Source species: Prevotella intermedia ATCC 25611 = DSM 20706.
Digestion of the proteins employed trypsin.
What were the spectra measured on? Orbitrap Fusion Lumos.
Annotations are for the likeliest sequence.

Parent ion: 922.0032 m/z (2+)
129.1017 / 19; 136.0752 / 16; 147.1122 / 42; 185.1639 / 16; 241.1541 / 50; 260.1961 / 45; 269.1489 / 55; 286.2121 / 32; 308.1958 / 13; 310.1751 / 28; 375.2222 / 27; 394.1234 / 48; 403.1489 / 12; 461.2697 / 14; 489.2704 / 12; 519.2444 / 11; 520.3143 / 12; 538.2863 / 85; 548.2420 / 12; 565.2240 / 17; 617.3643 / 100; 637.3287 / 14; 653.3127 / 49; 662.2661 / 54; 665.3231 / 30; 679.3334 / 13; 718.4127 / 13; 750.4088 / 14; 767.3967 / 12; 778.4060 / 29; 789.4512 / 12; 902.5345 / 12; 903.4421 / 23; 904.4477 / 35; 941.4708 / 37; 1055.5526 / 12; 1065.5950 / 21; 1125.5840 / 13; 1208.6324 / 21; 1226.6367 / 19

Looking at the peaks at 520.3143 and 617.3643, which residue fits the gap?
Measured gap 97.0500 versus residue mass 97.0528: a match to proline (P).

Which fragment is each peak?
* 147.1122 = y1 +K
* 310.1751 = y2 +Y
* 520.3143 = y4 +PL
* 617.3643 = y5 +P
* 718.4127 = y6 +T
* 789.4512 = y7 +A
* 902.5345 = y8 +I
* 1065.5950 = y9 +Y
* 665.3231 = b6
* 778.4060 = b7 +L
* 941.4708 = b8 +Y
* 1125.5840 = b10 +IA
* 1226.6367 = b11 +T
* 129.1017 = y1-H2O
* 1208.6324 = b11-H2O
* 185.1639 = a2
* 637.3287 = a6
* 750.4088 = a7
* 308.1958 = int PPL
* 136.0752 = imm Y

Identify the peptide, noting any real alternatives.
VIEEGHLYIATPPLYK, probability 0.99

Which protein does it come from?
DNA gyrase subunit B (gyrB, A0A1P8JI35), residues 539 to 554.

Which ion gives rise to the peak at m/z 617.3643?
For m/z 617.3643, the assignment is y5: the last 5 residues (PPLYK), charge 1+.

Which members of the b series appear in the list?
b6, b7, b8, b10 and b11.